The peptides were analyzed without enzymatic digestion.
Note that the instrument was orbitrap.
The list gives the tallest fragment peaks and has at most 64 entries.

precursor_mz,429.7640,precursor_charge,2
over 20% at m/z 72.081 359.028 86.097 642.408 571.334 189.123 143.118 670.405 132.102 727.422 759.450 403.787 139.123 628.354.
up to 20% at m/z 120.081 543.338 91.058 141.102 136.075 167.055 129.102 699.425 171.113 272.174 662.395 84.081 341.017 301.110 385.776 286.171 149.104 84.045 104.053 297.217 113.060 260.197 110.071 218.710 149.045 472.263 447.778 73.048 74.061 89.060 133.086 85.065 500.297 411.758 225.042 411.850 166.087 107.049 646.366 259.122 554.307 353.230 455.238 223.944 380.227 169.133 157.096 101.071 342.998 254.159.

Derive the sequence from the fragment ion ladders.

Charge 2+ and m/z 429.7640 put the neutral mass of the precursor at 857.513 Da.

y ions in order from the C-terminus, measured from water plus a proton (19.018):
y1 132.102: +113.084 = L/I
y2 189.123: +57.021 = G
y(n) 662.395: +473.272 = unidentified residues
y(n) 759.450: +97.055 = P
Going from the last y ion to the whole peptide (MH+): 99.07 = V

b series read N-terminus first; origin at a proton (1.007):
b(n) 353.230: +352.223 = unidentified residues
b(n) 500.297: +147.067 = F
b(n) 571.334: +71.037 = A
b(n) 670.405: +99.071 = V
b(n) 727.422: +57.017 = G
Between the last b ion and the whole peptide (MH+ - H2O): 113.09 = L/I

Joining the ladders at b 353.230 and y 662.395: 156.10 = R

Sequence matched: VPRFAVGI (theoretical mass 857.512 Da). The ladders do not distinguish L from I.

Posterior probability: 99%
Fragment annotation: 72.081 = imm. V; 86.097 = imm. L/I; 120.081 = imm. F; 129.102 = internal VG-CO; 132.102 = y1+; 157.096 = internal VG; 169.133 = a2+; 171.113 = y2-H2O+; 189.123 = y2+; 254.159 = internal PR; 286.171 = b5++; 353.230 = b3+; 380.227 = y7++; 472.263 = internal PRFA; 500.297 = b4+; 543.338 = a5+; 554.307 = b5-NH3+; 571.334 = b5+; 628.354 = internal PRFAVG; 642.408 = a6+; 662.395 = y6+; 670.405 = b6+; 699.425 = a7+; 727.422 = b7+; 759.450 = y7+